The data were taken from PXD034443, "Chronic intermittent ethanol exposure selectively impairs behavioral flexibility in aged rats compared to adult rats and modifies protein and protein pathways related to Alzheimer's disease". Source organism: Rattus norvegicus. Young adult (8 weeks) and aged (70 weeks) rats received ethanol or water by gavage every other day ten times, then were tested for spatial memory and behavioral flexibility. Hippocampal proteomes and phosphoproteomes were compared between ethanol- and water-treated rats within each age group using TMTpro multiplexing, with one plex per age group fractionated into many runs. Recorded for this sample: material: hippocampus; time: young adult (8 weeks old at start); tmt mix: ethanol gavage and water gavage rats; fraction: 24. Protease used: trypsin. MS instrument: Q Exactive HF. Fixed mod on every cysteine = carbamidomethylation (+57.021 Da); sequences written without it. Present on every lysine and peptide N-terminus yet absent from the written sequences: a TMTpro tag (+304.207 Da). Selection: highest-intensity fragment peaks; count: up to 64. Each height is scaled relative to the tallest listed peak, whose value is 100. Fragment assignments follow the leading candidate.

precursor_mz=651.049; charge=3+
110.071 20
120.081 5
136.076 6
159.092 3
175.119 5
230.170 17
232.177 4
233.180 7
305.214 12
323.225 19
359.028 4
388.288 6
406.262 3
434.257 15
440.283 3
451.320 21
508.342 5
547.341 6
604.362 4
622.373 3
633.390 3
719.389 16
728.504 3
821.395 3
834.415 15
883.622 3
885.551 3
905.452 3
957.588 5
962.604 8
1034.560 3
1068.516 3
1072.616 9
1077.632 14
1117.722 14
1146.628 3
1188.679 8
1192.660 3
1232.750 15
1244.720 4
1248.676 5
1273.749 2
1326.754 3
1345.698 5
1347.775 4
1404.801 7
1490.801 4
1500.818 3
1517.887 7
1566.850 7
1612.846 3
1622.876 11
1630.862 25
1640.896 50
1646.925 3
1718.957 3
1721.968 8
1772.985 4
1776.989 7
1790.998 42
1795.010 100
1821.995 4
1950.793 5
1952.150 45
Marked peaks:
- 451.320: y1
- 883.622: y2
- 1117.722: y4
- 1232.750: y5
- 1347.775: y6
- 1404.801: y7
- 1517.887: y8
- 434.257: b1
- 547.341: b2
- 604.362: b3
- 719.389: b4
- 834.415: b5
- 905.452: b6
- 1068.516: b7
- 1500.818: b8
- 406.262: a1
- 136.076: Y immonium
- 305.214: intact tag
Top hit: ELGN(deam)DAYKK
Confidence: 0.99
Modified residues: deamidation on N4 | Theoretical neutral mass: 1950.1244 Da | Share of listed intensity explained: 24% | Measured neutral mass: 1950.125 Da | Order taken from the database: none